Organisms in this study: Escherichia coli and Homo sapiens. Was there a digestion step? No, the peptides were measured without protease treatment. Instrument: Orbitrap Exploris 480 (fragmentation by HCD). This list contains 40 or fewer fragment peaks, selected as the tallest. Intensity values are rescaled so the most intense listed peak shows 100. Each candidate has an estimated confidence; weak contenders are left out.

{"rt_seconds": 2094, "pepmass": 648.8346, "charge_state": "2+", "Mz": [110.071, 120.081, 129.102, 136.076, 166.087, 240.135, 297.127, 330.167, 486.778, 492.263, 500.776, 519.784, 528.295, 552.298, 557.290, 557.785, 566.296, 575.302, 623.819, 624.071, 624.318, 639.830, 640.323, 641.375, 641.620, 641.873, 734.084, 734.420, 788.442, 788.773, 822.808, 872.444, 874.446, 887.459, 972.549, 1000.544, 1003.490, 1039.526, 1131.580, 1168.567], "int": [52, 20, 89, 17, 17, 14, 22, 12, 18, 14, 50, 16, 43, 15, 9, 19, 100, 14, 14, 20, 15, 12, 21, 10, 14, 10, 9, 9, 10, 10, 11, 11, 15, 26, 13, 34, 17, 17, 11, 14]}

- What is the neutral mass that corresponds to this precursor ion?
  It is 1295.655 Da, since (m/z − 1.00728) × 2 gives that value.

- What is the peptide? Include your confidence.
  1. KESRKEELMF - near certain

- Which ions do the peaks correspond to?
  imm(F) (120.081), y1 (166.087), b2-H2O (240.135), y2 (297.127), b8-NH3++ (492.263), b8++ (500.776), b9-H2O++ (557.290), b9-NH3++ (557.785), b9++ (566.296), precursor-H2O++ (639.830), precursor-NH3++ (640.323), b7 (887.459), a8 (972.549), b8 (1000.544), y8 (1039.526), b9 (1131.580), y9 (1168.567)

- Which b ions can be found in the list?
  b7, b8 and b9.

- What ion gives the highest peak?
  That peak, m/z 566.296, is b9++: the first 9 residues (KESRKEELM), charge 2+.